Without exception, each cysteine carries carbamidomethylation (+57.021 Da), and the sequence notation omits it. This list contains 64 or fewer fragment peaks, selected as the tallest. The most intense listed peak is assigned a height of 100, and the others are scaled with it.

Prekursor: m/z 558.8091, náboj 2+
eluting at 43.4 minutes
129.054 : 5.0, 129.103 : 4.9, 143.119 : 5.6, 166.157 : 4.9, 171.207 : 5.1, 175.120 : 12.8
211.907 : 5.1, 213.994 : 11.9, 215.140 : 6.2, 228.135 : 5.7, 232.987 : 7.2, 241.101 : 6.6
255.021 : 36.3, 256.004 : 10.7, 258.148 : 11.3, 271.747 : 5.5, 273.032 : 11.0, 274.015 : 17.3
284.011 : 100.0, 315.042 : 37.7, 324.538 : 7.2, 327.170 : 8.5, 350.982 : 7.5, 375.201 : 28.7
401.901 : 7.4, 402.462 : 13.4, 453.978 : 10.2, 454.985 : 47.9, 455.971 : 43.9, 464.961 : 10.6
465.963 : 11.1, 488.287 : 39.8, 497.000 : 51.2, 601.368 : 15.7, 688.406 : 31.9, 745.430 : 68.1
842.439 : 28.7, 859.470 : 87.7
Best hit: SGLNGSILAER, probability 99%
Calculated monoisotopic mass: 1115.5935 Da
Precursor error: +9.1 ppm
Protein: Centromere protein N (CENPN, Q96H22)
Species: Homo sapiens
Observed mass: 1115.604 Da
Labelled peaks:
175.120 y1
375.201 y3
488.287 y4
601.368 y5
688.406 y6
745.430 y7
859.470 y8
258.148 b3
842.439 y8-NH3

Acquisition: Species: Homo sapiens. Peptides were produced with trypsin as the protease. Fragmentation mode: HCD.